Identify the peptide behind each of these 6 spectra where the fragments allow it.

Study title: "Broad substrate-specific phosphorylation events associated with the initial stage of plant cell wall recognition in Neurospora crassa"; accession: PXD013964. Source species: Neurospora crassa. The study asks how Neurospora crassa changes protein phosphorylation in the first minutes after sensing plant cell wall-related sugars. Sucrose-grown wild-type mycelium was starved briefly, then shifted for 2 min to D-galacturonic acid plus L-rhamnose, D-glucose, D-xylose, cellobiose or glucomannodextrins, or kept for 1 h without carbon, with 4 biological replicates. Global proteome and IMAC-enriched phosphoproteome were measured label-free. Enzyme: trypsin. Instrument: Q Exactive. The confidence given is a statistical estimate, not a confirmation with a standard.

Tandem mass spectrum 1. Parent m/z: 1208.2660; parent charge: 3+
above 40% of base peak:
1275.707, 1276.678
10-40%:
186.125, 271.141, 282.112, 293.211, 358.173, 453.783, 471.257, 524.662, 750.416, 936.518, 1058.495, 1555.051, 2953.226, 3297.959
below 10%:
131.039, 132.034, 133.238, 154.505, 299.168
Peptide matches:
1) GSNVIGGGMVVNDWMAVTGLDTTAPELSVIESVFR at M+1, probability 40%
2) GSNVIGGGMVVN[+0.9840]DWMAVTGLDTTAPELSVIESVFR, probability 20%
3) something else, probability 40%
Deamidation and a 13C precursor both add about 1 Da.
Ions assigned (top candidate): 358.17 b4, 471.26 b5, 750.42 y6, 936.52 y8, 1275.71 y11

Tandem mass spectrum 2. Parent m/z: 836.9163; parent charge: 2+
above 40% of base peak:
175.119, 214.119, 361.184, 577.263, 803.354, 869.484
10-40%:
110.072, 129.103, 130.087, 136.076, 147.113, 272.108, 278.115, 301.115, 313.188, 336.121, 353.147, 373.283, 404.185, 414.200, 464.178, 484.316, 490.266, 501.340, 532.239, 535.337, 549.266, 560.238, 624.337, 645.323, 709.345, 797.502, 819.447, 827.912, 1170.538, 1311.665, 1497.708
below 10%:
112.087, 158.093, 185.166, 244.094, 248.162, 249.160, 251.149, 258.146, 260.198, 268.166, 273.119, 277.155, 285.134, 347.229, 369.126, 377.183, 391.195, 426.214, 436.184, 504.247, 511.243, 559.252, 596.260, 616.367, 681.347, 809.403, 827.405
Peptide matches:
1) VNVATLRDPETDADR at M+1, probability 85%
2) something else, probability 15%
Ions assigned: 112.09 Imm-R-NH3, 158.09 y1-NH3, 175.12 y1, 214.12 b2, 273.12 y2-NH3, 313.19 b3, 361.18 y3, 559.25 y5-H2O, 560.24 y5-NH3, 577.26 y5, 803.35 y7, 827.91 prec-NH3^2+, 869.48 b8, 1170.54 y10-NH3, 1311.67 b12, 1497.71 b14

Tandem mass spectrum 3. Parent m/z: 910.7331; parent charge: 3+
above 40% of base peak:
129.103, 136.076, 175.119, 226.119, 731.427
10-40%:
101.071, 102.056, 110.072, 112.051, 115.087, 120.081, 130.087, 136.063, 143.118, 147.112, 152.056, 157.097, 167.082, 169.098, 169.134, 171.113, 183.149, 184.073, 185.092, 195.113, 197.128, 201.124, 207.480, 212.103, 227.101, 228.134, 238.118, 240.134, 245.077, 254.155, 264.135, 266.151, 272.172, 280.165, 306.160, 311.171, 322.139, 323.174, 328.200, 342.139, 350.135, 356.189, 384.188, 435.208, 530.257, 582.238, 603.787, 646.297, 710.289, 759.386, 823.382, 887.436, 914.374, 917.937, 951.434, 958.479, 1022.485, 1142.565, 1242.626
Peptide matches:
1) GILSAS[+79.9663]PPATTSDEDPSAQLQM[+15.9949]EMR at M+2, probability 65%
2) GILS[+79.9663]ASPPATTSDEDPSAQLQM[+15.9949]EMR at M+2, probability 20%
3) something else, probability 15%
Localization is not certain.
Ions assigned (top candidate): 101.07 Imm-Q, 102.06 Imm-E, 143.12 a2, 171.11 b2, 175.12 y1, 306.16 y2, 435.21 y3, 582.24 y4, 603.79 y10^2+, 646.30 y5-CH4SO, 710.29 y5, 759.39 y6-CH4SO, 823.38 y6, 887.44 y7-CH4SO, 951.43 y7, 958.48 y8-CH4SO, 1022.49 y8, 1142.57 y10-CH4SO

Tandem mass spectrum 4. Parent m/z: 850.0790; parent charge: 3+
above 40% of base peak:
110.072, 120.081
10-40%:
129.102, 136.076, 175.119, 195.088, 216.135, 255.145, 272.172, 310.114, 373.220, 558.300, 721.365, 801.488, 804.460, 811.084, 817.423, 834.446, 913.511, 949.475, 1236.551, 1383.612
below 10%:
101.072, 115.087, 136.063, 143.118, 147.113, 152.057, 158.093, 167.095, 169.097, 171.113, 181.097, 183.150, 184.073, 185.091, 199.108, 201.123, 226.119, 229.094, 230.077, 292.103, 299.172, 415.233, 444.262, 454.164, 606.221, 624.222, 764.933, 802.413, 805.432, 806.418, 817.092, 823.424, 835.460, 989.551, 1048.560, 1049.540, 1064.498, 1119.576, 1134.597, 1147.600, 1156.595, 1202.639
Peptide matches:
1) HGDGSTS[+79.9663]PSIAVRPSVDTTTAALAR at M+1, probability 65%
2) HGDGST[+79.9663]SPSIAVRPSVDTTTAALAR at M+1, probability 20%
3) HGDGS[+79.9663]TSPSIAVRPSVDTTTAALAR at M+1, probability 5%
Localization is not certain.
Ions assigned (top candidate): 110.07 Imm-H, 158.09 y1-NH3, 167.10 a2, 175.12 y1, 184.07 b4^2+, 195.09 b2, 230.08 internal-GDG, 292.10 b3-H2O, 310.11 b3, 454.16 b5, 764.93 y15^2+, 804.46 y8, 817.09 prec-H3PO4^3+, 817.42 prec-H3PO4^3+ isotope, 913.51 y18^2+, 1119.58 y22^2+, 1156.60 y24-H3PO4^2+, 1202.64 y12

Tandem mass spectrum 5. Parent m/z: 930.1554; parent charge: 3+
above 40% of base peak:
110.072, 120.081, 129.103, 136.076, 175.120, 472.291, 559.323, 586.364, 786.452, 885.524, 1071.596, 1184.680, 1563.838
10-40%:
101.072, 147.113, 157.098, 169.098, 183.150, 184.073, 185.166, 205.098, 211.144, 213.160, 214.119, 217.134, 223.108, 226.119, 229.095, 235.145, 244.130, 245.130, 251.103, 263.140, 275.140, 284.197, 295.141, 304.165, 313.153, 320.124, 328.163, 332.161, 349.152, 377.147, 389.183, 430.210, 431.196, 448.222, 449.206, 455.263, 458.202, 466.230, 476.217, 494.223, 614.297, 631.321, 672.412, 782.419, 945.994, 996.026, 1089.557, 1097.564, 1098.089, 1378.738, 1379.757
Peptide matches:
1) VGSSYVGFVNNVGQGHLWVNLSPTVR at M+2, probability 85%
2) VGSSYVGFVN[+0.9840]NVGQGHLWVNLSPTVR at M+1, probability 5%
3) VGSSYVGFVNN[+0.9840]VGQGHLWVNLSPTVR at M+1, probability 5%
Deamidation and a 13C precursor both add about 1 Da.
Ions assigned (top candidate): 101.07 Imm-Q, 110.07 Imm-H, 120.08 Imm-F, 129.10 a2, 136.08 Imm-Y, 157.10 b2, 175.12 y1, 205.10 internal-GF, 214.12 internal-VN, 223.11 internal-SY-CO, 226.12 b3-H2O, 229.10 internal-NN, 235.15 internal-YV-CO, 244.13 b3, 251.10 internal-SY, 263.14 internal-YV, 304.17 internal-VGF, 313.15 b4-H2O, 328.16 internal-VNN, 455.26 y4-NH3, 466.23 a5, 472.29 y4, 476.22 b5-H2O, 494.22 b5, 559.32 y5, 672.41 y6, 782.42 y14^2+, 786.45 y7, 885.52 y8, 945.99 y17^2+, 1071.60 y9, 1097.56 y20^2+, 1184.68 y10, 1378.74 y12, 1563.84 y14

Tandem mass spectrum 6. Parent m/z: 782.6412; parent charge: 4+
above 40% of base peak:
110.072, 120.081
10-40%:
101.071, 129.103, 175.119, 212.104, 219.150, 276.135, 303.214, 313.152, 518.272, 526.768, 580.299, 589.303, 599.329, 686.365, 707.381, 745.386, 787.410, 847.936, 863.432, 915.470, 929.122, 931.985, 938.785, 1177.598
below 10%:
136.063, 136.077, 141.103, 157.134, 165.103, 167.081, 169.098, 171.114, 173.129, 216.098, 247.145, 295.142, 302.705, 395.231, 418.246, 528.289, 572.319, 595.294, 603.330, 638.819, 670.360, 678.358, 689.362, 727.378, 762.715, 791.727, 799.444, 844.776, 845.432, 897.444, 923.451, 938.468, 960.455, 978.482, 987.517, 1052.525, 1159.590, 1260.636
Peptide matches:
1) LAPNTPPSLFQPAPSHIT[+79.9663]PPHTPTEDRK at M+1, probability 75%
2) LAPNTPPSLFQPAPS[+79.9663]HITPPHTPTEDRK at M+1, probability 10%
Localization is not certain.
Ions assigned (top candidate): 101.07 Imm-Q, 110.07 Imm-H, 120.08 Imm-F, 129.10 y1-H2O, 157.13 a2, 295.14 internal-PNT-H2O, 303.21 y2, 313.15 internal-PNT, 395.23 internal-PPSL, 418.25 y3, 580.30 y10-H2O^2+, 589.30 y10^2+, 603.33 internal-PAPSHI, 670.36 internal-PPSLFQ, 727.38 y6-H2O, 745.39 y6, 847.94 y15-H3PO4^2+, 931.99 y17-H3PO4^2+, 1159.59 y10-H2O, 1177.60 y10, 1260.64 y11-H3PO4